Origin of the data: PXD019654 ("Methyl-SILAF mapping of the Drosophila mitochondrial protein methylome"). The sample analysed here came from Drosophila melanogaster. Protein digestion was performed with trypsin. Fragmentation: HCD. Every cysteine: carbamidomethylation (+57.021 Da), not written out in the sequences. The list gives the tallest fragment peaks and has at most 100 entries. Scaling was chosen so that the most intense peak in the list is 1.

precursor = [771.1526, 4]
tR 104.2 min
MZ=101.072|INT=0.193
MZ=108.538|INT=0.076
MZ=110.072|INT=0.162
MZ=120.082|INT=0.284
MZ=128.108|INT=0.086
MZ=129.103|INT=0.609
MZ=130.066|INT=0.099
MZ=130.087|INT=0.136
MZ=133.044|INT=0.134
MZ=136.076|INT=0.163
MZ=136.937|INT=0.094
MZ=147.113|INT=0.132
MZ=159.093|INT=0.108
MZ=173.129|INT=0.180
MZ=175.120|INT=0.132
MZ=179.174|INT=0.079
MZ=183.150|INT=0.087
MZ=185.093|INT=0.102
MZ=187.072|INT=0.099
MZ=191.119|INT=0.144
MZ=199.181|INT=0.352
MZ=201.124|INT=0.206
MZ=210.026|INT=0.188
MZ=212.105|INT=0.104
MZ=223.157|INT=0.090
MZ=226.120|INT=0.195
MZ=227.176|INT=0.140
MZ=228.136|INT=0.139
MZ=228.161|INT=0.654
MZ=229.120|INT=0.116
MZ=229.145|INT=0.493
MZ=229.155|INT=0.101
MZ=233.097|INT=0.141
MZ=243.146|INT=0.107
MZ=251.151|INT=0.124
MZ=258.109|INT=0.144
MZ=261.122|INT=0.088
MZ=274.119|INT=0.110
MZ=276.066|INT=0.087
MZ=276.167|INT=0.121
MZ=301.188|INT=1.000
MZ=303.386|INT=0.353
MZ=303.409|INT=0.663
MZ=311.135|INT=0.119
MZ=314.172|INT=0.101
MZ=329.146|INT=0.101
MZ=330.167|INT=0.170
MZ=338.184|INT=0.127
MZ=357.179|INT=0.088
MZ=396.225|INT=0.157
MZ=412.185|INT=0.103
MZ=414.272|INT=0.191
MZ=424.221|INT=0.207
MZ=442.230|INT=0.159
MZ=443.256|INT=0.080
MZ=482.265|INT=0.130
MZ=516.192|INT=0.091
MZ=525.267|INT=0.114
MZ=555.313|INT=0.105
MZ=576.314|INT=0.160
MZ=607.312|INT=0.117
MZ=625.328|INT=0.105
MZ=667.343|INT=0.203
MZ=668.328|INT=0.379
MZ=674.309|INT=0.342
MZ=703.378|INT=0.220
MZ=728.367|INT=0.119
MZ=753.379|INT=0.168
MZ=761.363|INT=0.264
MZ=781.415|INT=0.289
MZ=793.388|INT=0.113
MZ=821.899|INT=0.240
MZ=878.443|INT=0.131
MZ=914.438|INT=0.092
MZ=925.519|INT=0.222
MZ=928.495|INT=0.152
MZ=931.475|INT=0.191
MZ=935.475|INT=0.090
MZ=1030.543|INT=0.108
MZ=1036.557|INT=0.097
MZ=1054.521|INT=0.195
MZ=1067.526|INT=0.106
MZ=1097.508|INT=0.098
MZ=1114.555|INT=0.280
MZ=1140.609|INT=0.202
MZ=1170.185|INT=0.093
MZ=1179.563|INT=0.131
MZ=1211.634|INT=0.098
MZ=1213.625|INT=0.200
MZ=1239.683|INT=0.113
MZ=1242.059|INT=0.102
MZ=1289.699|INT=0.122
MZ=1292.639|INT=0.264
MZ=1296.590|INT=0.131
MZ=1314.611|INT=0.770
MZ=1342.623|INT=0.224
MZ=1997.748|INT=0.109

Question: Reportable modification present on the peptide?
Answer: No, there is none to report.

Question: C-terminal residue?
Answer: Lysine (K)

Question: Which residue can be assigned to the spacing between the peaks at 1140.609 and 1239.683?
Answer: The step is 99.074; valine (V) has residue mass 99.068 and matches it.

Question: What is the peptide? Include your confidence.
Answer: VTNKPYPQGEVLIGGECVSQGYYKLPGK (0.99)

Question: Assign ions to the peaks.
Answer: 101.072 imm. Q, 129.103 y1-H2O, 130.087 y1-NH3, 133.044 imm. C(cam), 136.076 imm. Y, 147.113 y1, 173.129 a2, 201.124 b2, 228.136 internal IGG, 301.188 y3, 357.179 internal IGGE, 412.185 internal PQGE, 414.272 y4, 607.312 b11^2, 703.378 b6, 793.388 y14^2, 821.899 y15^2, 878.443 y16^2, 925.519 y8, 928.495 b8, 1036.557 y9-NH3, 1114.555 b10, 1140.609 y10, 1213.625 b11, 1239.683 y11

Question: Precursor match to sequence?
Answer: Taking 771.1483 as the calculated m/z, the error equals +5.6 ppm.